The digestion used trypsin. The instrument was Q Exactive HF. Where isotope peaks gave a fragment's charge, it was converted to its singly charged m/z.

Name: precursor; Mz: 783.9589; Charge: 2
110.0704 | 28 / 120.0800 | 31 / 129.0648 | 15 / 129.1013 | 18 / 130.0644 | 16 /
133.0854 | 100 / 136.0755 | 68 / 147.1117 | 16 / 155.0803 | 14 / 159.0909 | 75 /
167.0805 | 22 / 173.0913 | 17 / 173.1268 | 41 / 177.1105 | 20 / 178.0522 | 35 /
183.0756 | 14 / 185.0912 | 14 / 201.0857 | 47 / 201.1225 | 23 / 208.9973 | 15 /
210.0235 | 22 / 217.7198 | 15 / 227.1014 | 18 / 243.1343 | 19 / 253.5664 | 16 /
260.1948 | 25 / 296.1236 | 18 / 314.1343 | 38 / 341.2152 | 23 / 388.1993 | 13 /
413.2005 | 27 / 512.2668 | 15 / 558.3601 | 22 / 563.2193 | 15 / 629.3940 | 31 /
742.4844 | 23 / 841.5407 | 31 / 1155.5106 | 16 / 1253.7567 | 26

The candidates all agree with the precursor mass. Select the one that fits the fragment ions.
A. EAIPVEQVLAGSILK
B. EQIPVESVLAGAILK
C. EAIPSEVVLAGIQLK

C, namely EAIPSEVVLAGIQLK. Series b and y, matched ions: 4 for A, 2 for B and 8 for C.

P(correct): 99%
Identified fragments: y1 at 147.1117, y2 at 260.1948, y5 at 558.3601, y6 at 629.3940, y7 at 742.4844, y8 at 841.5407, y12 at 1253.7567, b2 at 201.0857, y1-H2O at 129.1013, b2-H2O at 183.0756, a2 at 173.0913, int. PSE-H2O at 296.1236, int. PSE at 314.1343, int. VLAG at 341.2152, int. PSEV at 413.2005, int. PSEVV at 512.2668